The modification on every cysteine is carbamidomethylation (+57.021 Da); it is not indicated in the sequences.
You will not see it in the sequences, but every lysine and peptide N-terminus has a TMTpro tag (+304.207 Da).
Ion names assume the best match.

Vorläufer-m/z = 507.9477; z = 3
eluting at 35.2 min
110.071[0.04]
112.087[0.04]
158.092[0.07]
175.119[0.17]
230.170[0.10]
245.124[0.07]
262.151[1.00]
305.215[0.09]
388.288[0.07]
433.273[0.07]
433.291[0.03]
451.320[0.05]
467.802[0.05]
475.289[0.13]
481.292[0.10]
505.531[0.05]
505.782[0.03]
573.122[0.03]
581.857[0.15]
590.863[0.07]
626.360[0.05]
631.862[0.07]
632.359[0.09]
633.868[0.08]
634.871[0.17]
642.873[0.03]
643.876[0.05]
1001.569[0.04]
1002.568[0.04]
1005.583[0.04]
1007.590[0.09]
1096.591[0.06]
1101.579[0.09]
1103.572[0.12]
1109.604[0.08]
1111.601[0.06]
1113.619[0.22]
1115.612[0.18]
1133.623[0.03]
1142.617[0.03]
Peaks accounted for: 175.12: y1, 262.15: y2, 433.27: b1, 433.29: b2 2+, 158.09: y1-NH3, 245.12: y2-NH3, 467.80: b3-H3PO4 2+, 581.86: b5-H3PO4 2+, 475.29: precursor-H3PO4 3+, 112.09: imm. R-NH3, 305.22: tag ion
Top candidate: QKS(ph)IDSR (prob. 0.99)
PTMs: phosphorylation on S3 | Calculated monoisotopic mass: 1520.8209 Da | Precursor error: +0.2 ppm | Bonds covered: 4 of 6 | Protein's organism: Homo sapiens | Order not fixed by the main ion series: S3-D5

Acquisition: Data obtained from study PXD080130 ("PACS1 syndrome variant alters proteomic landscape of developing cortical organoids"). The sample derives from Homo sapiens. Organoids were sonicated and digested with trypsin on S-Traps, then labelled in five TMTpro 16-plexes with a pooled reference channel. Peptides were split for high-pH reverse-phase fractionation (8 fractions) and Fe-NTA phosphopeptide enrichment (5 fractions), then analysed on an Orbitrap Fusion Lumos. Sample details: material: cortical organoids. Protease used: trypsin. Acquisition: HCD on Orbitrap Fusion Lumos.